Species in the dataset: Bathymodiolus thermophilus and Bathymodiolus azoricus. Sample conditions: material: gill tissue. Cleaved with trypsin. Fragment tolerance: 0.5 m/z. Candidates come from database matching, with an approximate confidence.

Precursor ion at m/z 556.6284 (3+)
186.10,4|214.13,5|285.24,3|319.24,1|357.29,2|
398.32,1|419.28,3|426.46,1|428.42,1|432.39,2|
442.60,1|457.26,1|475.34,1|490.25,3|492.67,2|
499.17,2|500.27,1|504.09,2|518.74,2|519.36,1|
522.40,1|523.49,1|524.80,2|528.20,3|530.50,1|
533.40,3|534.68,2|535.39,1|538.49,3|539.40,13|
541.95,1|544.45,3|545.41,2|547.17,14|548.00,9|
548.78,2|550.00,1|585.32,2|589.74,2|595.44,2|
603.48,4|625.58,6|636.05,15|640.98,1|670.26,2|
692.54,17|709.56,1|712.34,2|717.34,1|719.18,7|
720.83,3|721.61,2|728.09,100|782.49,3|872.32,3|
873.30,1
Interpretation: NVALTDSHQVIAGSQK, 0.99
Modifications: none
Chemical formula: C70H118N22O25
Calculated mass: 1666.8638 Da
Share of listed intensity explained: 59%
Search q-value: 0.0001
Measured neutral mass: 1666.863 Da
Order not shown by the fragments: N1-V2, T5-V10, G13-K16
Annotated peaks:
m/z 186.10: a2
m/z 214.13: b2
m/z 285.24: b3
m/z 419.28: y4
m/z 490.25: y5
m/z 533.40: b10^2
m/z 603.48: y6
m/z 625.58: b12^2
m/z 636.05: y12^2
m/z 692.54: y13^2
m/z 728.09: y14^2